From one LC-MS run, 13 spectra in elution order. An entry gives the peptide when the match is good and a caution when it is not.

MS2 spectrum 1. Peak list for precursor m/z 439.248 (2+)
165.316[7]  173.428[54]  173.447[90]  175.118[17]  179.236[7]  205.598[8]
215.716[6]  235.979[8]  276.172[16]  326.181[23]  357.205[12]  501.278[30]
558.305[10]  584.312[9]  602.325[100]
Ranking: {"FKTGTPAR": "90%"}
Formula: C39H64N12O11
Matched intensity: 52%
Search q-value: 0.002
Organism: Clostridioides difficile
Precursor neutral mass: 876.481 Da
Explained peaks: y6 (602.325), y5 (501.278), y3-NH3 (326.181), y1 (175.118), b2 (276.172), y7-NH3(2+) (357.205), y6-H2O (584.312)

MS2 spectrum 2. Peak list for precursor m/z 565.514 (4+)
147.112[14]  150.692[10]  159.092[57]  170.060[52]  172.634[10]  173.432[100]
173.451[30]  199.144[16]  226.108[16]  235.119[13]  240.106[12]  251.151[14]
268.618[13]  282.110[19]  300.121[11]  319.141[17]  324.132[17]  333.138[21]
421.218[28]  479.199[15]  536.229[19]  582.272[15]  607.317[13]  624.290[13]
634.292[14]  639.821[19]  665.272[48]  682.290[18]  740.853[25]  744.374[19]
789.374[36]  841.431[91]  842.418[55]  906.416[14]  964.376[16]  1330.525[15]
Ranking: {"WATHGEPSDVNSHPHFNQAK": "90%"}
Formula: C99H139N31O31
Matched intensity: 40%
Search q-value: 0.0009
Organism: Clostridioides difficile
Precursor neutral mass: 2258.027 Da
Explained peaks: y7 (841.431), imm W (159.092), y14(2+) (789.374), y7(2+) (421.218), y13(2+) (740.853), y6 (744.374), y11(2+) (639.821), b6 (682.290), internal HGE (324.132), y1 (147.112), y17(3+) (634.292), y5 (607.317), internal PHFNQ (624.290)

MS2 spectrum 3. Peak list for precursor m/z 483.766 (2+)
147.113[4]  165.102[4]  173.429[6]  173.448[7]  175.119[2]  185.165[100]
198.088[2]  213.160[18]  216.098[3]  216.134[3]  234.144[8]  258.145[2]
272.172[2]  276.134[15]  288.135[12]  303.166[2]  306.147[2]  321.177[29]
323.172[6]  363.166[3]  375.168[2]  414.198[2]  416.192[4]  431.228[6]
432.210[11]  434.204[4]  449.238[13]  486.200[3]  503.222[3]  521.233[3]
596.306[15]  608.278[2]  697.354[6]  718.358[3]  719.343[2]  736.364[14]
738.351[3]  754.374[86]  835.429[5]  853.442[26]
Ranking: {"IVGTFQSSK": "99%"}
Formula: C43H71N11O14
Matched intensity: 88%
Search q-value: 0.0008
Organism: Clostridioides difficile
Precursor neutral mass: 965.517 Da
Explained peaks: a2 (185.165), y7 (754.374), y3 (321.177), y8 (853.442), b2 (213.160), y5 (596.306), internal FQ (276.134), y7-H2O (736.364), y4 (449.238), internal GTF-H2O (288.135), y4-NH3 (432.210), y2 (234.144), y4-H2O (431.228), y6 (697.354), y8-H2O (835.429), y1 (147.113), internal GTFQ (434.204), internal FQS (363.166), internal QS (216.098), y2-H2O (216.134), internal QS-H2O (198.088), y3-H2O (303.166), internal GTF (306.147), internal VGT (258.145)

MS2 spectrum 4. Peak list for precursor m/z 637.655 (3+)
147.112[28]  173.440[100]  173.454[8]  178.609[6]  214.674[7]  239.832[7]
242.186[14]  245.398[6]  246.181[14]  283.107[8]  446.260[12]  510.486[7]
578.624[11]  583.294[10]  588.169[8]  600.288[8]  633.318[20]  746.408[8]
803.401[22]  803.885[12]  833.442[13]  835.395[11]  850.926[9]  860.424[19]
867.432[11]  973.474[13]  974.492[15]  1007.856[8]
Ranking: {"LKEM[+15.9949]DIKLEM[+15.9949]SDEAVK": "90%"}
Formula: C80H139N19O30S2
Matched intensity: 21%
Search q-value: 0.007
Organism: Clostridioides difficile
Precursor neutral mass: 1909.943 Da
Explained peaks: y1 (147.112), b2 (242.186), y2 (246.181), y4 (446.260), y14(2+) (835.395), y10(2+) (583.294)

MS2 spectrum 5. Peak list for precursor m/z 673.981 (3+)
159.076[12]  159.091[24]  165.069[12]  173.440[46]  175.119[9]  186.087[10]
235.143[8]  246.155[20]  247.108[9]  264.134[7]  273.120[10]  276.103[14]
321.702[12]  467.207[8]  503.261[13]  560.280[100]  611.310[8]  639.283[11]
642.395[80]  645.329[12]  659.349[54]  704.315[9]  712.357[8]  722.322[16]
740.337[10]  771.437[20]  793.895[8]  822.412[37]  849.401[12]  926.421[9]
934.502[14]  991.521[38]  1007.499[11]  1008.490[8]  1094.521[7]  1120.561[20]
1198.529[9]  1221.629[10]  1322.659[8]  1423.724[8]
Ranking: {"SAM[+15.9949]QYTTTEGYEPLREK": "99%"}
Formula: C86H134N22O32S
Matched intensity: 35%
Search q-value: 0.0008
Organism: Clostridioides difficile
Precursor neutral mass: 2018.921 Da
Explained peaks: y5 (642.395), y8 (991.521), y6 (771.437), y9 (1120.561), y7 (934.502), y5(2+) (321.702), y14-NH3(2+) (849.401), b2 (159.076), y10 (1221.629), y11 (1322.659), y10(2+) (611.310), y13(2+) (793.895), y12(2+) (712.357), y12 (1423.724)

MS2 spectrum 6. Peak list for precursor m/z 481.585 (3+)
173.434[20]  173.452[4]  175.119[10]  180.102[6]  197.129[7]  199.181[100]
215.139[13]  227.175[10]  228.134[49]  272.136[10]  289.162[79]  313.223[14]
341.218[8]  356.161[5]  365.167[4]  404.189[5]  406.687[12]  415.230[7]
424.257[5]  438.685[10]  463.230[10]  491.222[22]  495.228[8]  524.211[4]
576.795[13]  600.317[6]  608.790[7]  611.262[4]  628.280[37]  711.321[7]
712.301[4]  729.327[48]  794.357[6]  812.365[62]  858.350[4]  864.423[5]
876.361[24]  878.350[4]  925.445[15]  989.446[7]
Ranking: {"LIGGLIM[+15.9949]THSDNR": "99%"}
Formula: C60H103N19O20S
Matched intensity: 86%
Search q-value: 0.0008
Organism: Clostridioides difficile
Precursor neutral mass: 1441.733 Da
Explained peaks: a2 (199.181), y2 (289.162), y7-CH4SO (812.365), internal IGG (228.134), y6 (729.327), y5 (628.280), y7 (876.361), y4 (491.222), y8-CH4SO (925.445), a4 (313.223), y11-CH4SO(2+) (576.795), y7-CH4SO(2+) (406.687), y1 (175.119), y7(2+) (438.685), b2 (227.175), y2-NH3 (272.136), y8-CH4SO(2+) (463.230), y8(2+) (495.228), b4 (341.218), y11(2+) (608.790), y6-H2O (711.321), y8 (989.446), y6-H2O(2+) (356.161), y3 (404.189), y6(2+) (365.167), y6-NH3 (712.301), y7-H2O (858.350)

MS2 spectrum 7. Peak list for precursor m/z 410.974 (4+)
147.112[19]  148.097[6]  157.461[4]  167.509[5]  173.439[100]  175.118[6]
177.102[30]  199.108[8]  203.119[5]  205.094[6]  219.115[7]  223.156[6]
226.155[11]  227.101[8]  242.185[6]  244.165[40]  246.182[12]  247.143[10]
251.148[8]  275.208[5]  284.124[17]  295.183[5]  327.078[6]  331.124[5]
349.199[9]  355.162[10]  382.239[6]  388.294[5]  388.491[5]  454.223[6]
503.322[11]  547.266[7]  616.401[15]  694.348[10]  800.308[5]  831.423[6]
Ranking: {"TNDIHIHIPEGAVPK": "90%"}
Formula: C73H117N21O22
Matched intensity: 28%
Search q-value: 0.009
Organism: Clostridioides difficile
Precursor neutral mass: 1639.867 Da
Explained peaks: y2 (244.165), y1 (147.112), internal PEG (284.124), y2-H2O (226.155), internal PEGA (355.162), b6 (694.348), y7(2+) (349.199), b3 (331.124)

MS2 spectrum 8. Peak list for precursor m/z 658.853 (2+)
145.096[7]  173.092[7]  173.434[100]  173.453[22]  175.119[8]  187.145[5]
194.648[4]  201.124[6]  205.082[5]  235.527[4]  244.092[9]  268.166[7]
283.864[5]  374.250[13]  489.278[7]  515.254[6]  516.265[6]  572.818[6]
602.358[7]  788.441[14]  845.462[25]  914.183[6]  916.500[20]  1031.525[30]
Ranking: {"ATIDAGWLDKAR": "99%"}
Formula: C58H93N17O18
Matched intensity: 48%
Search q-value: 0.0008
Organism: Clostridioides difficile
Precursor neutral mass: 1315.691 Da
Explained peaks: y9 (1031.525), y7 (845.462), y8 (916.500), y6 (788.441), y3 (374.250), internal DAG (244.092), y1 (175.119), a2 (145.096), b3-H2O (268.166), y5 (602.358), b2 (173.092), y4 (489.278), y9(2+) (516.265)

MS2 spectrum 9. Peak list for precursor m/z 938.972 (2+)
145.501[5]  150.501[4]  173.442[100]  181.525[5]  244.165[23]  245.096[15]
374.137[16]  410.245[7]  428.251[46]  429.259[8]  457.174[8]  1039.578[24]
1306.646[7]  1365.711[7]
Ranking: {"YSPM[+15.9949]ETIGGGVIIDPSPK": "60%", "none of these": "40%"}
Precursor neutral mass: 1875.929 Da
Explained peaks: y4 (428.251), y11 (1039.578), y2 (244.165), internal PM[+15.9949]E (374.137), y4-H2O (410.245), y14-NH3 (1365.711)

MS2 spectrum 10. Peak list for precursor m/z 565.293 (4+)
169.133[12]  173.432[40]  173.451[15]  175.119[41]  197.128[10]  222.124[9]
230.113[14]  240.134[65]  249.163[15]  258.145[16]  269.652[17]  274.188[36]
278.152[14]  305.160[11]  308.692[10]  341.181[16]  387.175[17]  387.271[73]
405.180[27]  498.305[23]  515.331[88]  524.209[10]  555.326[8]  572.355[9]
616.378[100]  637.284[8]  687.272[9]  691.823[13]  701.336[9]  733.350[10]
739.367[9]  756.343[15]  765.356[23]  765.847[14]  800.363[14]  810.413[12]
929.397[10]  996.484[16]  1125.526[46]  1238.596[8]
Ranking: {"EKM[+15.9949]PVELYHAGEEITQLVR": "90%"}
Formula: C99H160N26O32S
Matched intensity: 64%
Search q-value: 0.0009
Organism: Clostridioides difficile
Precursor neutral mass: 2257.143 Da
Explained peaks: y5 (616.378), y4 (515.331), y3 (387.271), b2-H2O (240.134), y1 (175.119), y2 (274.188), b3 (405.180), y4-NH3 (498.305), b13(2+) (765.356), b2 (258.145), b3-CH4SO (341.181), b13-H2O(2+) (756.343), internal TQ (230.113), b12-H2O(2+) (691.823), internal PV-CO (169.133), y5(2+) (308.692), internal PV (197.128)

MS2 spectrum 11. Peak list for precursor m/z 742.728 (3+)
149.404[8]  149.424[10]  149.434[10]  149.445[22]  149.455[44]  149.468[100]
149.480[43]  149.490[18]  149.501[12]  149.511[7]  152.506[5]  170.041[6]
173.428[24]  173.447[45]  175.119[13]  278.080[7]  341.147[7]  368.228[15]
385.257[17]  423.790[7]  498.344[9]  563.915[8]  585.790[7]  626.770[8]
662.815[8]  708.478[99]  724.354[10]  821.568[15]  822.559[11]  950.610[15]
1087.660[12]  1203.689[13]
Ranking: {"M[+15.9949]EQNYTKIDHELPLIPLR": "90%"}
Formula: C99H160N26O30S
Matched intensity: 32%
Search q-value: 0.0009
Organism: Clostridioides difficile
Precursor neutral mass: 2225.162 Da
Explained peaks: y6 (708.478), y3 (385.257), y8 (950.610), y3-NH3 (368.228), y7 (821.568), y1 (175.119), y9 (1087.660), y4 (498.344), b3-CH4SO (341.147)

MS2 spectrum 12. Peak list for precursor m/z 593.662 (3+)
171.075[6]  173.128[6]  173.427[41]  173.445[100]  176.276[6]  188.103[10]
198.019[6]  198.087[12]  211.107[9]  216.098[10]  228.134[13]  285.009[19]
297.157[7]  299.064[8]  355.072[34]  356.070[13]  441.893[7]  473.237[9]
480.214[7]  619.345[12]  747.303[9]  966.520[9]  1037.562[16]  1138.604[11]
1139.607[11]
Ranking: {"NTVLNVTASFLKQESK": "90%"}
Formula: C78H131N21O26
Matched intensity: 27%
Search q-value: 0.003
Organism: Clostridioides difficile
Precursor neutral mass: 1777.964 Da
Explained peaks: y9 (1037.562), y5 (619.345), b2-H2O (198.087), y10 M+1 (1139.607), y10 (1138.604), b2 (216.098), a2 (188.103), y8 (966.520), y4-H2O (473.237), b3-H2O (297.157)

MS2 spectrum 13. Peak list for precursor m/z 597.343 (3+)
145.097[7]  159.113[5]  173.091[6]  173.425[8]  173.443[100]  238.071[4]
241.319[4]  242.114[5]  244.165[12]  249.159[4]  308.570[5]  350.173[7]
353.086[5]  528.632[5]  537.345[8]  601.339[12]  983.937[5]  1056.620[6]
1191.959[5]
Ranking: {"ATSVYLVDKVIPM[+15.9949]LPK": "90%"}
Formula: C83H140N18O23S
Matched intensity: 26%
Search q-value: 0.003
Organism: Clostridioides difficile
Precursor neutral mass: 1789.007 Da
Explained peaks: y5 (601.339), y2 (244.165), a2 (145.097), internal SVY (350.173), y9 (1056.620), b2 (173.091), b3-H2O (242.114)

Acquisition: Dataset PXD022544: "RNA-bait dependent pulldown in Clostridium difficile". This sample is of Clostridioides difficile 630 origin. RNA-binding proteins of Clostridium difficile strain 630 were captured from cell lysate with biotinylated bait RNAs on streptavidin beads and identified by mass spectrometry. Bait RNAs coupled to adaptor-biotin streptavidin Dynabeads M-270; lysate applied, washed, eluted with LDS sample buffer; LC-MS/MS on Orbitrap Fusion. Proteolysis: trypsin. Measured on Orbitrap Fusion (HCD).